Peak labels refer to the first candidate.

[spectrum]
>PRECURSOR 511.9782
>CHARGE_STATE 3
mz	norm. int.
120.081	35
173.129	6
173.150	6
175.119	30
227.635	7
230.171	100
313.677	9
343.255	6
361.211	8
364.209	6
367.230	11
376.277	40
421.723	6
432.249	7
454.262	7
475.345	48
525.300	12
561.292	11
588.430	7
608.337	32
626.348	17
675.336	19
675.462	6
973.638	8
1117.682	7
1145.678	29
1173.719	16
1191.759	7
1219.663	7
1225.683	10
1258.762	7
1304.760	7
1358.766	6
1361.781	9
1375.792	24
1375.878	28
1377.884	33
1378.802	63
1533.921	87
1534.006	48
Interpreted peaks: 175.12 is y1, 230.17 is cleaved tag, 361.21 is b1, 432.25 is b2, 561.29 is b3, 675.34 is b4, 973.64 is y6, 1117.68 is a6, 1145.68 is b6, 1173.72 is y8, 1258.76 is b7, 1533.92 is parent
Call: (+229.16)-MAENIK(+229.16)LTR (0.99)
Chemical formula: C61[13C]8H122N16[15N]2O18S
Calculated monoisotopic mass: 1532.9114 Da
Error: +0.9 ppm
Bonds covered: 7 of 8
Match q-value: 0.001
Protein: Sister chromatid cohesion protein PDS5 homolog A (PDS5A, Q29RF7)
Protein positions: 1053-1061
Observed mass: 1532.913 Da

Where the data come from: The sample under study is from Homo sapiens. Experimental condition: strain: iPSC line with NKX2-1 GFP and SFTPC tdTomato reporters; material: iPSC-derived alveolar epithelial type 2 cells; genotype: doxycycline-inducible KRAS G12D in AAVS1; extract: whole proteome; tmt mix: doxycycline vs vehicle. Digested with trypsin. The experiment used Q Exactive HF-X as its mass spectrometer. Charge deconvolution was applied to those fragments whose charge was readable.